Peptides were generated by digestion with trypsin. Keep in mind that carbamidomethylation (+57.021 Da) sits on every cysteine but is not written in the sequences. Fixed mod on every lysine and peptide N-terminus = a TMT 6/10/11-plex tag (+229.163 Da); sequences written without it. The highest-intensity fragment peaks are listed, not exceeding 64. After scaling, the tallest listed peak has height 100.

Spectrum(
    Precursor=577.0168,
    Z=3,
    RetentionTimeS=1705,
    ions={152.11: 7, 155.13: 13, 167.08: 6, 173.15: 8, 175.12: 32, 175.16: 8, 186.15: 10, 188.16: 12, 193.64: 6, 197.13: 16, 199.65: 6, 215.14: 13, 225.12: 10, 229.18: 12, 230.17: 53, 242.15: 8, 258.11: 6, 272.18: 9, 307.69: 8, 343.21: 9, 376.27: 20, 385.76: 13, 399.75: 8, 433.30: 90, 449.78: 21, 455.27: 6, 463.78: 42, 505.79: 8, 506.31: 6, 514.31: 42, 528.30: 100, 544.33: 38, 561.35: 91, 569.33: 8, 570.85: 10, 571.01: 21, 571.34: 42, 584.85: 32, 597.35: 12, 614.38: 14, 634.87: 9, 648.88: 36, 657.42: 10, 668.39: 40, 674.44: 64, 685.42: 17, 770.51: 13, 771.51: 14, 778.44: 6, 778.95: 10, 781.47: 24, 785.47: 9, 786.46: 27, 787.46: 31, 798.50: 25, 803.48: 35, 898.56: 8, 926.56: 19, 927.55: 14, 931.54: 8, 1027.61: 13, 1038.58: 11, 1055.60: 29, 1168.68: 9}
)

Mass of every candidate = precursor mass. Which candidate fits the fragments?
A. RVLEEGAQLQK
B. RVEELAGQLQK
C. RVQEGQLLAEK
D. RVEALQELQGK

Answer: D (RVEALQELQGK). Matched fragment ions of the b and y series: 2 for A, 5 for B, 2 for C and 20 for D.

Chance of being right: 99%
Ion assignments: 193.64 b1++; 230.17 cleaved tag; 242.15 int(LQ); 258.11 int(QE); 307.69 b3++; 343.21 b4++; 376.27 y1; 399.75 b5++; 433.30 y2; 455.27 b6-NH3++; 463.78 b6++; 514.31 y7-NH3++; 528.30 b7++; 544.33 y3-NH3; 561.35 y3; 571.01 prec-H2O+++; 571.34 prec-NH3+++; 584.85 b8++; 597.35 b3-NH3; 614.38 b3; 648.88 b9++; 657.42 y4-NH3; 668.39 b4-NH3; 674.44 y4; 685.42 b4; 770.51 a5; 781.47 b5-NH3; 785.47 y5-H2O; 786.46 y5-NH3; 798.50 b5; 803.48 y5; 898.56 a6; 926.56 b6; 931.54 y6; 1027.61 a7; 1038.58 b7-NH3; 1055.60 b7; 1168.68 b8